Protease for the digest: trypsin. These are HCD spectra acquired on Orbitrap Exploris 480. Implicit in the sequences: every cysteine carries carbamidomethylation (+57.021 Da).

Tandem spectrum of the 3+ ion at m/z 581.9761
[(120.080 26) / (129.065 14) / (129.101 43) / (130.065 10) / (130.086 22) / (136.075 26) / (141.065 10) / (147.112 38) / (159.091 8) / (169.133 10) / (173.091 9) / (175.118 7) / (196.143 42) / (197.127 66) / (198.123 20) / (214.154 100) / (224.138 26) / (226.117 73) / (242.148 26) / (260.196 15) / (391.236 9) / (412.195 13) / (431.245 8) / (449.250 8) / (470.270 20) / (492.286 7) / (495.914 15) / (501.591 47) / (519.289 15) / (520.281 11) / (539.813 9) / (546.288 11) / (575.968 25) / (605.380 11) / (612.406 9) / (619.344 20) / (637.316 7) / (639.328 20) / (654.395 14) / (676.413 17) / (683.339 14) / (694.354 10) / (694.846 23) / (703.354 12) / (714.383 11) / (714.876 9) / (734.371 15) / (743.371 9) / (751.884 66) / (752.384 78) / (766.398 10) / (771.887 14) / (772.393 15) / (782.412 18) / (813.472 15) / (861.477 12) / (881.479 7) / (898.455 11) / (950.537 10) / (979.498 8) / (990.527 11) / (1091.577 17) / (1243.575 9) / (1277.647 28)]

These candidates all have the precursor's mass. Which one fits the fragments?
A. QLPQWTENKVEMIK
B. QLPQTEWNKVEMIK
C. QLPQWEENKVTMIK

The answer is A. Counting the matched b and y ions gives 15 for A, 12 for B and 11 for C.

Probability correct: 0.99
What each peak is:
214.15: a2
752.38: y12++ isotope
226.12: int PQ
751.88: y12++
501.59: y12+++
129.10: y1-H2O
147.11: y1
1277.65: y10
224.14: b2-H2O
242.15: b2
575.97: parent-H2O+++
694.85: y11-NH3++
130.09: y1-NH3
639.33: y10++
619.34: y5
198.12: int PQ-CO
1091.58: y9
260.20: y2
412.20: int PQW
703.35: y11++
861.48: y7
990.53: y8
546.29: y9++
520.28: y4
694.35: y11-H2O++
743.37: y12-NH3++
391.24: y3
449.25: b4-H2O
431.25: y7++
159.09: imm(W)